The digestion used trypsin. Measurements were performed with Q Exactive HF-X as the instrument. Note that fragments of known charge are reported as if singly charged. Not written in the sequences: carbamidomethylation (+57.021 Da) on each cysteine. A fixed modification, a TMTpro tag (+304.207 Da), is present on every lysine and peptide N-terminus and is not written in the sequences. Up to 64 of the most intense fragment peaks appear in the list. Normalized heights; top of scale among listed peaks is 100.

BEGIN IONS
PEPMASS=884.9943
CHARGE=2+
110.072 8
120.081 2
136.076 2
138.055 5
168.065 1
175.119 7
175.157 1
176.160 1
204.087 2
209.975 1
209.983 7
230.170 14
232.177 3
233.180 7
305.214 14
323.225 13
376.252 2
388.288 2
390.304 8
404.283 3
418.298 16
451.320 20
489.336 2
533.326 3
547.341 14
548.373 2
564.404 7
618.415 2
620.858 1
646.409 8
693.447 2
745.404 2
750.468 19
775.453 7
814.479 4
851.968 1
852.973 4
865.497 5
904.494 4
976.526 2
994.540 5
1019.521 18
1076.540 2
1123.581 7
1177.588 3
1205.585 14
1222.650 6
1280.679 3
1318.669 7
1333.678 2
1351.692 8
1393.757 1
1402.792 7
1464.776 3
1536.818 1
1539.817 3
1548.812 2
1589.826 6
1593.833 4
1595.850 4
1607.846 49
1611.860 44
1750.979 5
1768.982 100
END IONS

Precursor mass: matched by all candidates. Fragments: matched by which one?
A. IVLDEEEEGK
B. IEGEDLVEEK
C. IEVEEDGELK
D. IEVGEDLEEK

Result: C, IEVEEDGELK.

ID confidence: near certain
Fragment annotation:
whole tag 305.214
a1 390.304
b1 418.298
y1 451.320
b2 547.341
y2 564.404
a3 618.415
b3 646.409
y3 693.447
y4 750.468
b4 775.453
y5 865.497
b5 904.494
y6-H2O 976.526
y6 994.540
b6 1019.521
b7 1076.540
y7 1123.581
a8 1177.588
b8 1205.585
y8 1222.650
b9 1318.669
y9-H2O 1333.678
y9 1351.692
parent 1768.982